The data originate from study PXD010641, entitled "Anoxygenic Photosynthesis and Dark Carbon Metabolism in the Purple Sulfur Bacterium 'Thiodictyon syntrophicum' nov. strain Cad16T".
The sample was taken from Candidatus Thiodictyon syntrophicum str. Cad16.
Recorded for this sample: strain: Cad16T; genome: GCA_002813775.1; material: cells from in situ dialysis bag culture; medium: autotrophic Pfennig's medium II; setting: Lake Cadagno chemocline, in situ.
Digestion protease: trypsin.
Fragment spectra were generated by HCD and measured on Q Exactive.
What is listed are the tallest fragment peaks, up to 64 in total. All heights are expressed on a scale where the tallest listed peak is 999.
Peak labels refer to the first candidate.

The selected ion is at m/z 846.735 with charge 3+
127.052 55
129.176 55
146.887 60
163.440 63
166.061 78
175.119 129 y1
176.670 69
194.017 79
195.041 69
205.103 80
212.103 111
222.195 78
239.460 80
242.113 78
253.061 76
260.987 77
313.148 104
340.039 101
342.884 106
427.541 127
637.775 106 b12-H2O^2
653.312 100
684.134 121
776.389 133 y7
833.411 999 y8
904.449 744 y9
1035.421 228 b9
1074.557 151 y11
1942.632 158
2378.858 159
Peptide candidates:
1. TATM(ox)HFNTDVASATGLAGSGQTIDR | 0.90
Calculated mass: 2537.1816 Da
Intensity explained: 54%
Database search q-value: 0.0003
Protein's organism: Candidatus Thiodictyon